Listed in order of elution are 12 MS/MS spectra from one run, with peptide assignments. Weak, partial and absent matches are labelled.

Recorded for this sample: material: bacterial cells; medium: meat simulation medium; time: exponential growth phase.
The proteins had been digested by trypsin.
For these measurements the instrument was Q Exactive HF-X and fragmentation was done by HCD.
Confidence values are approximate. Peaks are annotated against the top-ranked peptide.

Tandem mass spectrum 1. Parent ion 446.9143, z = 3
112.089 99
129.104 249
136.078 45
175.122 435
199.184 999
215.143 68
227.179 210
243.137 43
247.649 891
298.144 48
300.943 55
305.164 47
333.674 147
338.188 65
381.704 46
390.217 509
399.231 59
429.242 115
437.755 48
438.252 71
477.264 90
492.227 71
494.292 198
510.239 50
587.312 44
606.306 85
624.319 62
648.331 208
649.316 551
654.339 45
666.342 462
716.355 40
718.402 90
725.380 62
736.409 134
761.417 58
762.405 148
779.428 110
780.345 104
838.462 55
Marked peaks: 175.122: y1+ +R, 654.339: y5+, 725.380: y6+ +A, 838.462: y7+ +L
Proposed peptide: GKDTVLANEHVR (0.55)

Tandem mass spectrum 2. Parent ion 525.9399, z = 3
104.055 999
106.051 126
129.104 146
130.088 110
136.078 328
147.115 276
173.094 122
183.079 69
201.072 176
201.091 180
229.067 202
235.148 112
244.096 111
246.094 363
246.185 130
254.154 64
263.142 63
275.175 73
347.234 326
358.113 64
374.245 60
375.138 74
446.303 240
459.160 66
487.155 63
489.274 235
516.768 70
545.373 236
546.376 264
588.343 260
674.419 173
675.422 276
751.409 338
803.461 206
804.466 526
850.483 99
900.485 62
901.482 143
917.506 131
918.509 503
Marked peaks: no ion series assigned
Proposed peptide: none found

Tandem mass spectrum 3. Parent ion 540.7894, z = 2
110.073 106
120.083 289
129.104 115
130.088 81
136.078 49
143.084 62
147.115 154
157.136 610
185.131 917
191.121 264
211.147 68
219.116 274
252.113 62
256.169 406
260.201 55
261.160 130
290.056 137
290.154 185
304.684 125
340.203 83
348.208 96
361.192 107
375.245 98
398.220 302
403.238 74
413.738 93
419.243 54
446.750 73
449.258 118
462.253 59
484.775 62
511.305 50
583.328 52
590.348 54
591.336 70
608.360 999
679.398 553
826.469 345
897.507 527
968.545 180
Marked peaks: 147.115: y1+ +K, 260.201: y2+ +I, 446.750: y8++, 130.088: y1-NH3+, 136.078: immonium Y
Proposed peptide: TSSGT(-h2o)YEIIK (0.10); TSS(-h2o)GTYEIIK (0.10); T(-h2o)SSGTYEIIK (0.05); TS(-h2o)SGTYEIIK (0.05)
These differ only in where the modification sits.

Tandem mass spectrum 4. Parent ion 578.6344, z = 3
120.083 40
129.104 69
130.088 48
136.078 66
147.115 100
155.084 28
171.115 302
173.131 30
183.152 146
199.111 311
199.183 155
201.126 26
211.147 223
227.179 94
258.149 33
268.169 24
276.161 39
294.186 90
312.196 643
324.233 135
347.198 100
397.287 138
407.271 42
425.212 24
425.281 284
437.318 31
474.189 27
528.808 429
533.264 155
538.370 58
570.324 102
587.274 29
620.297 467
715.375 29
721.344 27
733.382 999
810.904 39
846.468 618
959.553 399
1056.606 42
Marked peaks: 147.115: y1+ +K, 810.904: y14++, 201.126: b2+ +LS, 130.088: y1-NH3+, 258.149: y2-NH3+, 425.212: b4-H2O+, 721.344: b13-H2O++, 173.131: a2+, 120.083: immonium F
Proposed peptide: LSQNFHVAEQFTGQK (0.30)

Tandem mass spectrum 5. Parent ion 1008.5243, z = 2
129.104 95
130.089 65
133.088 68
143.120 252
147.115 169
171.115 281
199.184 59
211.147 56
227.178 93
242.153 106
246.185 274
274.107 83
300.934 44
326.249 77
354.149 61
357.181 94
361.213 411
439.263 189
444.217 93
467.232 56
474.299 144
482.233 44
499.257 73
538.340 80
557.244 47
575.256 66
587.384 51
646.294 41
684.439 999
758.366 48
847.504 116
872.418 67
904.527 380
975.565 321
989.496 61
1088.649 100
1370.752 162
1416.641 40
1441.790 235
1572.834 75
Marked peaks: 147.115: y1+ +K, 246.185: y2+ +V, 361.213: y3+ +D, 474.299: y4+ +I, 587.384: y5+ +L, 684.439: y6+ +P, 847.504: y7+ +Y, 904.527: y8+ +G, 975.565: y9+ +A, 1088.649: y10+ +L, 1370.752: y13+ +N(-nh3)GQ, 1441.790: y14+ +A, 1572.834: y15+ +M, 171.115: b2+ +GL, 242.153: b3+ +A, 357.181: b4+ +D, 444.217: b5+ +S, 575.256: b6+ +M, 646.294: b7+ +A, 129.104: y1-H2O+, 130.089: y1-NH3+, 557.244: b6-H2O+, 143.120: a2+, 199.184: int LI-CO, 211.147: int PL, 227.178: int LI, 274.107: int ADS, 354.149: int AN(-nh3)GQ, 439.263: int PLID
Proposed peptide: GLADSMAN(-nh3)GQLAGYPLIDVK (0.45); GLADSMANGQ(-nh3)LAGYPLIDVK (0.30)
These differ only in where the modification sits.

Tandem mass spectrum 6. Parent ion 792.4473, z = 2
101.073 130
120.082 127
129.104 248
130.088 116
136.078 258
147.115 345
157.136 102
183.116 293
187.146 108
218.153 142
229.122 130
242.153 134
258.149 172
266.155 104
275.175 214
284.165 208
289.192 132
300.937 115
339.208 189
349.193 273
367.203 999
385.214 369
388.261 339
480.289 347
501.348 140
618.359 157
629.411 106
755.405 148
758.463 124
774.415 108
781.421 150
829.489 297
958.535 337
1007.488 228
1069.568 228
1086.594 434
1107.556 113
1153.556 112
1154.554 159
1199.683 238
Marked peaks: 147.115: y1+ +K, 275.175: y2+ +Q, 388.261: y3+ +L, 501.348: y4+ +I, 629.411: y5+ +Q, 829.489: y7+ +AE, 958.535: y8+ +E, 1086.594: y9+ +Q, 1199.683: y10+ +L, 183.116: b2+ +(+26)-VG, 284.165: b3+ +T, 385.214: b4+ +T, 755.405: b7+ +LQE, 129.104: y1-H2O+, 130.088: y1-NH3+, 258.149: y2-NH3+, 1069.568: y9-NH3+, 266.155: b3-H2O+, 367.203: b4-H2O+, 480.289: b5-H2O+, 242.153: int LQ, 101.073: immonium Q
Proposed peptide: (+26)-VGTTLQEAEQILQK (0.90)
Error: +14.8 ppm
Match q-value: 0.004
Taxon: Brochothrix thermosphacta

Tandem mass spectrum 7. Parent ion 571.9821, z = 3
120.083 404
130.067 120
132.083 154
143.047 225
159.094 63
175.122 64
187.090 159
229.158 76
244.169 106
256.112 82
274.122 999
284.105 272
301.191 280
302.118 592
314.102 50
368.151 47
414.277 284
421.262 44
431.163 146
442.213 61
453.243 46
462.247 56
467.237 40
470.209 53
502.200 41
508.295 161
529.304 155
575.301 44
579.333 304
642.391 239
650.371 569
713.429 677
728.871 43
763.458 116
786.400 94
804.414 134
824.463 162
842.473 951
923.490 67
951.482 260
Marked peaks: 175.122: y1+ +R, 421.262: y3+ +FV, 508.295: y4+ +S, 579.333: y5+ +A, 650.371: y6+ +A, 763.458: y7+ +I, 575.301: b5+, 804.414: b8+ +GAT, 951.482: b9+ +F, 187.090: b2-H2O+, 786.400: b8-H2O+, 467.237: b9-H2O++, 923.490: a9+, 120.083: immonium F
Proposed peptide: FGVRN(deam)GATFIAASFVR (0.95)
Chemical formula: C79H120N22O21
Error: +14.4 ppm
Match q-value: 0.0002
Taxon: Brochothrix thermosphacta

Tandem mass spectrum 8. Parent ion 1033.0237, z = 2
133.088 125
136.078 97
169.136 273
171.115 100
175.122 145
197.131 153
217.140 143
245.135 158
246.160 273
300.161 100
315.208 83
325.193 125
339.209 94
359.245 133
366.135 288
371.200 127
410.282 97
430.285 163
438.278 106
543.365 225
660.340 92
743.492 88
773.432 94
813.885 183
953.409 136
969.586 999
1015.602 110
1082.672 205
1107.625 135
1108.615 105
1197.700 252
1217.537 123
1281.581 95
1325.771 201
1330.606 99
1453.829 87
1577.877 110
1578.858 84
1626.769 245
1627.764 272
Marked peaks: 175.122: y1+ +R, 246.160: y2+ +A, 359.245: y3+ +I, 430.285: y4+ +A, 543.365: y5+ +L, 743.492: y7+ +SL, 969.586: y9+ +PE, 1082.672: y10+ +L, 1197.700: y11+ +D, 1325.771: y12+ +Q, 1453.829: y13+ +Q, 366.135: b3+ +SYD, 136.078: immonium Y
Proposed peptide: SYDMNQQDLPESLLAIAR as its M+1 isotope (0.98)
Chemical formula: C88H142N24O31S
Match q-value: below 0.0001

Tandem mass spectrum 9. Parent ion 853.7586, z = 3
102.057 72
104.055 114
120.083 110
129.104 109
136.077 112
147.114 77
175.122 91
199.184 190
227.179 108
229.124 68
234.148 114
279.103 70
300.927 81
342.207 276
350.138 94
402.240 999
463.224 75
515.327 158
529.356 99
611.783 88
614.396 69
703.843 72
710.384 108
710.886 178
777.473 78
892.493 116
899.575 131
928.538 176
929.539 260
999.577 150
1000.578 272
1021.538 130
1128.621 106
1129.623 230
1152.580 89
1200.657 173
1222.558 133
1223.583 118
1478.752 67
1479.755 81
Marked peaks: 147.114: y1+ +K, 234.148: y2+ +S, 402.240: y4+ +PA, 515.327: y5+ +I, 614.396: y6+ +V, 892.493: y8+ +DY, 1021.538: y9+ +E, 1152.580: y10+ +M, 1222.558: b10+, 611.783: b10++, 703.843: b12++ +LA, 129.104: y1-H2O+, 279.103: int DY, 102.057: immonium E, 104.055: immonium M, 120.083: immonium F, 136.077: immonium Y
Proposed peptide: MNNSLKEEFELAMEDYVIPASK as its M+1 isotope (0.90)
Chemical formula: C112H176N26O38S2
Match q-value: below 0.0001
Taxon: Brochothrix thermosphacta

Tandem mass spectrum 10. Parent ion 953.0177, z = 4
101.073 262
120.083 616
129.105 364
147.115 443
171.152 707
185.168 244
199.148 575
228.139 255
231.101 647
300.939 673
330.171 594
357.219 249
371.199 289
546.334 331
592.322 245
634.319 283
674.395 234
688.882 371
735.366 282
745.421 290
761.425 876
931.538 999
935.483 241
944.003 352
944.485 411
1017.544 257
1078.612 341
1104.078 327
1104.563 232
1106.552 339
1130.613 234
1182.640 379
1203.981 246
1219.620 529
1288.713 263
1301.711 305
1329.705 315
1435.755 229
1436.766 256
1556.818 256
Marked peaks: 147.115: y1+ +K, 546.334: y5+, 674.395: y6+ +Q, 761.425: y7+ +S, 931.538: y9+ +GL, 1078.612: y10+ +F, 1301.711: y24++, 1203.981: y34+++, 199.148: b2+ +VV, 688.882: b14++, 745.421: b15++ +L, 129.105: y1-H2O+, 357.219: y3-NH3+, 171.152: a2+, 228.139: int NI, 101.073: immonium Q, 120.083: immonium F
Proposed peptide: VVTTGYGGRFPAGLLIGEIKDVENDQFGLSQTANIK as its M+1 isotope (0.85)
Chemical formula: C170H271N45O54
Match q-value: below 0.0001
Taxon: Brochothrix thermosphacta

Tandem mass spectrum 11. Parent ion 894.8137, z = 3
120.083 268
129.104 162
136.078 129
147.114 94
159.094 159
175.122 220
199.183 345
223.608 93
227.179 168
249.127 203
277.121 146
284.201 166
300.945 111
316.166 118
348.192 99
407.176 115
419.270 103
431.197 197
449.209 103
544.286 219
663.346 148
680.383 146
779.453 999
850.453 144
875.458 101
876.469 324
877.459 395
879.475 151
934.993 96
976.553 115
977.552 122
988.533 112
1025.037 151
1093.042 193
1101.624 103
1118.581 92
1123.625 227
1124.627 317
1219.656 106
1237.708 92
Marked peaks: 147.114: y1+ +K, 348.192: y3+ +SN, 875.458: y8+, 988.533: y9+ +L, 1101.624: y10+ +I, 879.475: y17++, 1025.037: y19++ +YQ, 227.179: b2+ +LI, 284.201: b3+ +G, 129.104: y1-H2O+, 934.993: y18-NH3++, 199.183: a2+, 407.176: int GYW, 120.083: immonium F, 136.078: immonium Y, 159.094: immonium W, 876.469: y8+ isotope
Proposed peptide: LIGYWYQGVNDTAVILSHGFVSNK as its M+1 isotope (0.90)
Chemical formula: C125H185N31O35
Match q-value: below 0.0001

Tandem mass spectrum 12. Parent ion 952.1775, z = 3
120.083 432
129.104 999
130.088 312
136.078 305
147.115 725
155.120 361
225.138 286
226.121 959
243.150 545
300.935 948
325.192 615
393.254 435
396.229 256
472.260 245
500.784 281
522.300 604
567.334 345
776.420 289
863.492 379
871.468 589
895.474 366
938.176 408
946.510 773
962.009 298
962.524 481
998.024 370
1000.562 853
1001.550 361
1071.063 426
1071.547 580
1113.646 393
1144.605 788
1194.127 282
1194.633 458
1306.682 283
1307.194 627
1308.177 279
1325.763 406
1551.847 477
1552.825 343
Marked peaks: 147.115: y1+ +K, 393.254: y3+ +FV, 522.300: y4+ +E, 863.492: y7+ +DLI, 1000.562: y8+ +H, 500.784: y8++, 1113.646: y9+ +L, 1551.847: y13+, 776.420: y13++, 962.009: y17++, 1071.063: y19++ +FA, 1144.605: y20++ +F, 1194.127: y21++ +V, 1306.682: y23++ +PQ, 871.468: y23+++, 243.150: b2+ +(carb)-KA, 567.334: b5+ +PQV, 129.104: y1-H2O+, 130.088: y1-NH3+, 225.138: b2-H2O+, 226.121: b2-NH3+, 946.510: parent-NH3+++, 325.192: int PQV, 396.229: int APQV, 472.260: int PQVF, 120.083: immonium F, 136.078: immonium Y, 1194.633: y21++ isotope, 1307.194: y23++ isotope
Proposed peptide: (carb)-KAPQVFFAGNSISSTYLHDLIEFVK (0.80)